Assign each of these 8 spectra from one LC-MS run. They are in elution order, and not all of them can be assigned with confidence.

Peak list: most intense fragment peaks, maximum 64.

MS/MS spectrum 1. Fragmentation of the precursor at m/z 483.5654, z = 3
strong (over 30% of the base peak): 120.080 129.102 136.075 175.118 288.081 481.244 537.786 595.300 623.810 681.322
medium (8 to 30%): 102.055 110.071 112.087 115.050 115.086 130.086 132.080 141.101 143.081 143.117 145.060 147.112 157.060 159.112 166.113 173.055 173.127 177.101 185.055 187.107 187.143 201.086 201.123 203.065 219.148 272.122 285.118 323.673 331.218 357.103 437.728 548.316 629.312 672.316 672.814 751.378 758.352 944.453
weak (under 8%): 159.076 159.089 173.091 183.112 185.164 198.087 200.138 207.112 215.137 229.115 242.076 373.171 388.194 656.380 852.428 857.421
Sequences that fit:
* SN[Deamidated]GDISVEWERR	0.99
Elemental formula: C60H93N19O23; Theoretical neutral mass: 1447.6692 Da; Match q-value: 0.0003; Observed mass: 1447.674 Da
Ions assigned: 175.118 is y1 +R | 331.218 is y2 +R | 166.113 is y2(2+) | 323.673 is y4(2+) +WE | 388.194 is y5(2+) +E | 437.728 is y6(2+) +V | 481.244 is y7(2+) +S | 537.786 is y8(2+) +I | 595.300 is y9(2+) +D | 623.810 is y10(2+) +G | 681.322 is y11(2+) +N[Deamidated] | 203.065 is b2 +SN[Deamidated] | 629.312 is y4-17 | 758.352 is y5-17 | 857.421 is y6-17 | 944.453 is y7-17 | 672.316 is y11-18(2+) | 672.814 is y11-17(2+) | 185.055 is b2-18 | 242.076 is b3-18 | 357.103 is b4-18 | 145.060 is int N[Deamidated]G-28 | 159.112 is int SV-28 | 173.055 is int N[Deamidated]G | 173.127 is int IS-28 | 183.112 is int IS-18 | 187.107 is int SV | 201.123 is int IS | 229.115 is int DI | 288.081 is int N[Deamidated]GD | 373.171 is int GDIS | 102.055 is immonium E | 112.087 is immonium R-17 | 159.089 is immonium W

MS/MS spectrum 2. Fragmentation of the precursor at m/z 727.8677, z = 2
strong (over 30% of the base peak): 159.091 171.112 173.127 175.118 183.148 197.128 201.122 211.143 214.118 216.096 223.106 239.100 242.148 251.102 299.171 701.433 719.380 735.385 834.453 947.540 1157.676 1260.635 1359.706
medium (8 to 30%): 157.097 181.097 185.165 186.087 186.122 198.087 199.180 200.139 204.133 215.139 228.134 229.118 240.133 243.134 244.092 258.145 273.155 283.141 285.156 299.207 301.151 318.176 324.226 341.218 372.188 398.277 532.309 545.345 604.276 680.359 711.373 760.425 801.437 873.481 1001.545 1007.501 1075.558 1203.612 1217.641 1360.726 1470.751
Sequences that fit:
* KVAVFGVGDQQSYG	0.90
Elemental formula: C65H99N17O21; Theoretical neutral mass: 1453.7201 Da; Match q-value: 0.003; Observed mass: 1453.721 Da
Ions assigned: 239.100 is y2 +YG | 299.207 is b3 +KVA | 398.277 is b4 +V | 545.345 is b5 +F | 701.433 is b7 +GV | 873.481 is b9 +GD | 1001.545 is b10 +Q | 211.143 is b2-17

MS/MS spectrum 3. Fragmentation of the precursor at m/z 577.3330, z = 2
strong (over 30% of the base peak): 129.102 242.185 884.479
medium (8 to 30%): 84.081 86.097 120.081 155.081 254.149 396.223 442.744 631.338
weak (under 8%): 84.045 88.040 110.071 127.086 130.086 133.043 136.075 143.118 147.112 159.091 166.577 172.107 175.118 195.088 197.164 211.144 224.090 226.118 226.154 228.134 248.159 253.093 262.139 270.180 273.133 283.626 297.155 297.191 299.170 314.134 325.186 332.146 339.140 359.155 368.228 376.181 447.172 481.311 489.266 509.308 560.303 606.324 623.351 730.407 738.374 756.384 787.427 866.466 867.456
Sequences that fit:
* [Carbamidomethyl]-VLPGVAALNDK	0.65
Observed mass: 1152.651 Da
Ions assigned: 147.112 is y1 +K | 262.139 is y2 +D | 376.181 is y3 +N | 489.266 is y4 +L | 560.303 is y5 +A | 631.338 is y6 +A | 730.407 is y7 +V | 787.427 is y8 +G | 884.479 is y9 +P | 442.744 is y9(2+) | 270.180 is b2 +[Carbamidomethyl]-VL | 130.086 is y1-17 | 359.155 is y3-17 | 866.466 is y9-18 | 867.456 is y9-17 | 129.102 is a1 | 242.185 is a2 | 127.086 is int PG-28 | 155.081 is int PG | 211.144 is int LP | 228.134 is int LN | 254.149 is int PGV | 299.170 is int ALN | 325.186 is int PGVA | 396.223 is int PGVAA | 509.308 is int PGVAAL | 84.081 is immonium K-17 | 86.097 is immonium L/I | 88.040 is immonium D

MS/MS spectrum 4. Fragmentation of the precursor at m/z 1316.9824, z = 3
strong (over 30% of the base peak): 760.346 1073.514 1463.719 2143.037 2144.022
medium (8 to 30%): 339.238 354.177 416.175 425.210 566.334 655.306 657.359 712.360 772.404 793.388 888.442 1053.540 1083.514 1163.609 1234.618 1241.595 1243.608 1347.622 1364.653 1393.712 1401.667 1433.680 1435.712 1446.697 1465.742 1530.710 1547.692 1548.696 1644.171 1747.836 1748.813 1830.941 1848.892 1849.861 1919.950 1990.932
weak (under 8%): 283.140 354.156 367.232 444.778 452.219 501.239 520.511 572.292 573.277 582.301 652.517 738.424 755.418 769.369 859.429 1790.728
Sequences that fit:
* APQGAFSLSKDDFVPLGVGAAATSIN[Deamidated]SSWGQKPAASQEAS	0.85
Elemental formula: C173H266N46O60; Theoretical neutral mass: 3947.9177 Da; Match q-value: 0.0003; Observed mass: 3947.925 Da
Ions assigned: 760.346 is y8 | 888.442 is y9 +K | 1073.514 is y11 +GQ | 1433.680 is y14 +SSW | 1548.696 is y15 +N[Deamidated] | 1748.813 is y17 +SI | 1849.861 is y18 +T | 1243.608 is y26(2+) | 354.177 is b4 | 425.210 is b5 +A | 572.292 is b6 +F | 772.404 is b8 +SL | 859.429 is b9 +S | 1364.653 is b13 | 1463.719 is b14 +V | 416.175 is y4-18 | 1241.595 is y12-18 | 1530.710 is y15-18 | 1234.618 is y26-18(2+) | 1347.622 is b13-17 | 1446.697 is b14-17 | 283.140 is int PQG | 367.232 is int VPLG

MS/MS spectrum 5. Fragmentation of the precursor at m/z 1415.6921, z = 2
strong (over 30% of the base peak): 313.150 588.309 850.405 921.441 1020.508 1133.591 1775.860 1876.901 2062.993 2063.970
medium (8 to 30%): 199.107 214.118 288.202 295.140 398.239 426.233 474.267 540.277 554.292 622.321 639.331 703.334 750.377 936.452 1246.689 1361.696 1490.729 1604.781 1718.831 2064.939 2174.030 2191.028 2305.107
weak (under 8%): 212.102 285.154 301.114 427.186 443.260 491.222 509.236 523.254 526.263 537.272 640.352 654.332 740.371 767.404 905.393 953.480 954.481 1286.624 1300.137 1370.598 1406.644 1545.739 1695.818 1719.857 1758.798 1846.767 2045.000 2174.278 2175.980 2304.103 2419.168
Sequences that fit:
* VNPTNIQWTGNNEDLLVAFDNGEIR picked at isotope +1	0.99
Elemental formula: C123H189N35O42; Theoretical neutral mass: 2828.3729 Da; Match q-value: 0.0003; Observed mass: 2829.370 Da (M+1 peak)
Ions assigned: 288.202 is y2 +IR | 474.267 is y4 +GE | 588.309 is y5 +N | 703.334 is y6 +D | 850.405 is y7 +F | 921.441 is y8 +A | 1020.508 is y9 +V | 1133.591 is y10 +L | 1246.689 is y11 +L | 1361.696 is y12 +D | 1490.729 is y13 +E | 1604.781 is y14 +N | 1718.831 is y15 +N | 1775.860 is y16 +G | 1876.901 is y17 +T | 2062.993 is y18 +W | 2191.028 is y19 +Q | 2304.103 is y20 +I | 214.118 is b2 +VN | 526.263 is b5 +PTN | 767.404 is b7 +IQ | 953.480 is b8 +W | 2174.030 is y19-17 | 1300.137 is y23-17(2+) | 509.236 is b5-17 | 622.321 is b6-17 | 750.377 is b7-17 | 936.452 is b8-17 | 199.107 is int PT | 212.102 is int NP | 295.140 is int NPT-18 | 301.114 is int NGE | 313.150 is int NPT | 426.233 is int PTNI | 554.292 is int PTNIQ | 740.371 is int PTNIQW | 954.481 is b8 M+1 | 2305.107 is y20 M+1

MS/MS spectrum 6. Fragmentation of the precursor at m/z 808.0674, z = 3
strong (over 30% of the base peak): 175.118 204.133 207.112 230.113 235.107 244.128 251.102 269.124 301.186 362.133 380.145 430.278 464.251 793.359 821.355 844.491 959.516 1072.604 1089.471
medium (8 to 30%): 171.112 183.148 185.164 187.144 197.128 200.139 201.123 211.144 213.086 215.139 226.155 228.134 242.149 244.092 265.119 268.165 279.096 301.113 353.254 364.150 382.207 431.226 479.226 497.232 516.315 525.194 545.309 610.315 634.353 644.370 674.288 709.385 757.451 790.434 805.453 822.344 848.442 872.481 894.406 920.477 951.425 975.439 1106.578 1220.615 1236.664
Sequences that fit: none found
Observed mass: 2421.180 Da

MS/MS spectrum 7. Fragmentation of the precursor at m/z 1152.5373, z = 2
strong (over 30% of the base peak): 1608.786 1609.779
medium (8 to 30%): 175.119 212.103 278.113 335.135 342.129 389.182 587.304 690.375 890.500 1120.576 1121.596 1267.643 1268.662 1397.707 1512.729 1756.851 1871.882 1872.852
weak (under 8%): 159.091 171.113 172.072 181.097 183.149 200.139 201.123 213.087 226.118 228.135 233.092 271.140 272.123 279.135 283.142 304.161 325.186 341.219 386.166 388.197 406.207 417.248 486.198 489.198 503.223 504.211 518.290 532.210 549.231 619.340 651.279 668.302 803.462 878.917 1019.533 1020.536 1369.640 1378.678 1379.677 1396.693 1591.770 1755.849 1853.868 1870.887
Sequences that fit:
* YNGVDFPDEFTESLATTLER	0.75
Observed mass: 2303.060 Da
Ions assigned: 175.119 is y1 +R | 304.161 is y2 +E | 417.248 is y3 +L | 518.290 is y4 +T | 619.340 is y5 +T | 690.375 is y6 +A | 803.462 is y7 +L | 890.500 is y8 +S | 1019.533 is y9 +E | 1120.576 is y10 +T | 1267.643 is y11 +F | 1396.693 is y12 +E | 1608.786 is y14 +PD | 1755.849 is y15 +F | 1870.887 is y16 +D | 278.113 is b2 +YN | 335.135 is b3 +G | 549.231 is b5 +VD | 1378.678 is y12-18 | 1379.677 is y12-17 | 1591.770 is y14-17 | 1853.868 is y16-17 | 532.210 is b5-17 | 271.140 is int NGV | 272.123 is int GVD | 342.129 is int PDE | 386.166 is int NGVD | 489.198 is int FPDE | 1020.536 is y9 M+1

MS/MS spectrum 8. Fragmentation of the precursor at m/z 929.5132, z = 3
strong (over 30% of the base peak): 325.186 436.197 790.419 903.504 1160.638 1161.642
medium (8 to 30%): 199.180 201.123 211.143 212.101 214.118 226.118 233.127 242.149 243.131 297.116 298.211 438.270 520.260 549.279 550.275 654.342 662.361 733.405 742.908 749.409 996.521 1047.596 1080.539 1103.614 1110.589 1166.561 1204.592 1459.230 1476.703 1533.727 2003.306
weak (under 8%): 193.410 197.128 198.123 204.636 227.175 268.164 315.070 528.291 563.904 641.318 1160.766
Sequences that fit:
* ALLETGSLPNIISGTSAGSIIGAILC[Carbamidomethyl]TR picked at isotope +1	0.90
Elemental formula: C120H209N33O40S; Theoretical neutral mass: 2784.5055 Da; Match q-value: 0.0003; Observed mass: 2785.518 Da (M+1 peak)
Ions assigned: 436.197 is y3 +C[Carbamidomethyl]TR | 549.279 is y4 +L | 662.361 is y5 +I | 733.405 is y6 +A | 790.419 is y7 +G | 903.504 is y8 +I | 1103.614 is y10 +SI | 1160.638 is y11 +G | 298.211 is b3 +ALL | 996.521 is b10 | 654.342 is b7-18 | 199.180 is int LL-28 | 201.123 is int SL | 211.143 is int LP | 212.101 is int PN | 227.175 is int LL | 242.149 is int IGA | 243.131 is int LE | 325.186 is int LPN | 438.270 is int LPNI | 1161.642 is y11 M+1

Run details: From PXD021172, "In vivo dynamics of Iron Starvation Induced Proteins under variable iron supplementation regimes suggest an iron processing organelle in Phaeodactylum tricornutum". Sampled organism(s): Phaeodactylum tricornutum. Recorded for this sample: material: cells. Proteolytic enzyme: trypsin. MS instrument: Q Exactive Plus.